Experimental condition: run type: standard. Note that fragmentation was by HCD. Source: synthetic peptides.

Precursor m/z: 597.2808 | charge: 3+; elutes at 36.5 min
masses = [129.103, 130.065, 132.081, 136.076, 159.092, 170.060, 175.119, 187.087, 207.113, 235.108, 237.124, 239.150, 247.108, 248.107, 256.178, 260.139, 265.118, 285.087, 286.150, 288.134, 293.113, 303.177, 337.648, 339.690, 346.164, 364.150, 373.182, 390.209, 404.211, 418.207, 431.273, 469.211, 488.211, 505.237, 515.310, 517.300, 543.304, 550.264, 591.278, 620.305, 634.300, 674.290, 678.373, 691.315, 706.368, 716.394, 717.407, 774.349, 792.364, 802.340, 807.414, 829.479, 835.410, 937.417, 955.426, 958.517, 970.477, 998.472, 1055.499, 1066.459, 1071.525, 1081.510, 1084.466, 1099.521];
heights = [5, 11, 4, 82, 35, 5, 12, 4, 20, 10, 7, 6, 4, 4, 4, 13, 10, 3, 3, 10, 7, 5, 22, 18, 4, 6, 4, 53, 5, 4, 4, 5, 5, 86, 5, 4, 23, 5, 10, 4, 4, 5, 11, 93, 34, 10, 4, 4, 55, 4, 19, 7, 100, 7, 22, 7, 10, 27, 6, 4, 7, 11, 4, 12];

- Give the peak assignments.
  Imm-Y 136.076, Imm-W 159.092, y1 175.119, internal-YT-CO 237.124, b2-NH3 239.150, internal-YT-H2O 247.108, b2 256.178, internal-TW-CO 260.139, internal-YT 265.118, y2-NH3 286.150, internal-TW 288.134, internal-YE 293.113, y2 303.177, y5-NH3 2+ 337.648, y5 2+ 346.164, y3-NH3 373.182, y3 390.209, b6 2+ 418.207, y7-H2O 2+ 469.211, y4-NH3 488.211, y4 505.237, a4 515.310, b4 543.304, b8 2+ 550.264, parent-H2O 3+ 591.278, b9-H2O 2+ 634.300, y5-NH3 674.290, a5 678.373, y5 691.315, b5 706.368, y6-H2O 774.349, y6 792.364, a6 807.414, b6 835.410, y7-H2O 937.417, y7 955.426, a7 970.477, b7 998.472, y8-H2O 1066.459, a8 1071.525, b8-H2O 1081.510, y8 1084.466, b8 1099.521

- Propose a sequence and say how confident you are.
  VRTWYEYTWDSQR
Estimated confidence: firm